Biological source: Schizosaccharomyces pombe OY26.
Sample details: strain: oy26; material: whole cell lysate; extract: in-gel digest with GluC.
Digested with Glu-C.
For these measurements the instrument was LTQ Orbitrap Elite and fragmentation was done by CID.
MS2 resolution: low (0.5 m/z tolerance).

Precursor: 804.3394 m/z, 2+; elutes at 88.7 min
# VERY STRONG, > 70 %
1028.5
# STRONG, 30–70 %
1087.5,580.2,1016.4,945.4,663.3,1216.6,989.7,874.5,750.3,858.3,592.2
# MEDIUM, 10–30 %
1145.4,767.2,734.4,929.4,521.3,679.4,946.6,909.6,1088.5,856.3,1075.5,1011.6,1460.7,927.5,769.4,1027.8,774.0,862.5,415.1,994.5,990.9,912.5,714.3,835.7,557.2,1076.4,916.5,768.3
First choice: VVNDEDWAVDTSEE [good]
PTMs: none
Molecular formula: C67H98N16O30
Calculated monoisotopic mass: 1606.6635 Da
Precursor mass error: +0.5 ppm
Explained intensity: 29%
Cleavages seen: 5 of 13
Source protein: Probable eukaryotic translation initiation factor 5 (tif5, Q09689)
Organism: Schizosaccharomyces pombe
Residues whose order the peaks leave open: V1-E5, D6-W7, D10-E13
Assignments: 557.2 = b5; 580.2 = y5; 679.4 = y6; 750.3 = y7; 858.3 = b7; 929.4 = b8; 1028.5 = b9; 1460.7 = b13